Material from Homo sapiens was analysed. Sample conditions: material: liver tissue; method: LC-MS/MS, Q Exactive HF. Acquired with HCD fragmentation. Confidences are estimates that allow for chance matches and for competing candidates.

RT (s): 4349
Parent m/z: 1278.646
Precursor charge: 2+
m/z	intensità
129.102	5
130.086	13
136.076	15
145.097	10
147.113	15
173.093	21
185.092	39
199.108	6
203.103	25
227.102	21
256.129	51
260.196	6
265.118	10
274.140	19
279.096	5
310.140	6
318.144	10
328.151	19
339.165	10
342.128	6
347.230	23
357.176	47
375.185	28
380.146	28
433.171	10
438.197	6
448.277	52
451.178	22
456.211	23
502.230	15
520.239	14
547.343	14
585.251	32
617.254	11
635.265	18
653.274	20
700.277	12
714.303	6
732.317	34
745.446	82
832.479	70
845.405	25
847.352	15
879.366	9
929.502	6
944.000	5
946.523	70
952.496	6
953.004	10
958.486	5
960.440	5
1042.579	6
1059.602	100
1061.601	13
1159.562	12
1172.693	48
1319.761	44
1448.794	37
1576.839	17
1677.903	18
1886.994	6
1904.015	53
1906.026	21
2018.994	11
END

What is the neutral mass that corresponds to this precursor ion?
It comes to 2555.277 Da, via (m/z − 1.00728) × 2.

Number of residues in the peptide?
The peptide is 23 residues long.

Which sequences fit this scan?
TTATYDPETQEFILNSPTVTSIK
Match confidence: very strong

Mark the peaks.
{"129.10": "y(1)-H2O", "130.09": "y(1)-NH3", "136.08": "immonium Y", "145.10": "int TA-CO", "147.11": "y(1)", "173.09": "int TA", "185.09": "b(2)-H2O", "199.11": "int PT", "203.10": "b(2)", "227.10": "int PE", "256.13": "b(3)-H2O", "260.20": "y(2)", "265.12": "int TY", "274.14": "b(3)", "279.10": "int YD", "310.14": "int PET-H2O", "328.15": "int PET", "342.13": "int DPE", "347.23": "y(3)", "357.18": "b(4)-H2O", "375.19": "b(4)", "380.15": "int TYD", "448.28": "y(4)", "451.18": "int ATYD", "456.21": "int PETQ", "520.24": "b(5)-H2O", "547.34": "y(5)", "585.25": "int PETQE", "635.27": "b(6)-H2O", "653.27": "b(6)", "732.32": "b(7)-H2O", "745.45": "y(7)", "832.48": "y(8)", "879.37": "b(8)", "929.50": "y(9)-NH3", "944.00": "y(17)-NH3^2", "946.52": "y(9)", "952.50": "y(17)^2", "953.00": "y(17)^2 isotope", "1042.58": "y(10)-NH3", "1059.60": "y(10)", "1172.69": "y(11)", "1319.76": "y(12)", "1448.79": "y(13)", "1576.84": "y(14)", "1677.90": "y(15)", "1886.99": "y(17)-NH3", "1904.02": "y(17)", "2018.99": "y(18)"}

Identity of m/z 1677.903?
The peak at m/z 1677.903 is y(15): the last 15 residues (TQEFILNSPTVTSIK), charge 1+.

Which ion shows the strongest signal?
The ion at m/z 1059.602 is y(10), corresponding to the last 10 residues (LNSPTVTSIK), charge 1+.

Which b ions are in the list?
b2, b3, b4, b6 and b8.

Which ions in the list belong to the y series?
y1, y2, y3, y4, y5, y7, y8, y9, y10, y11, y12, y13, y14, y15, y17 and y18.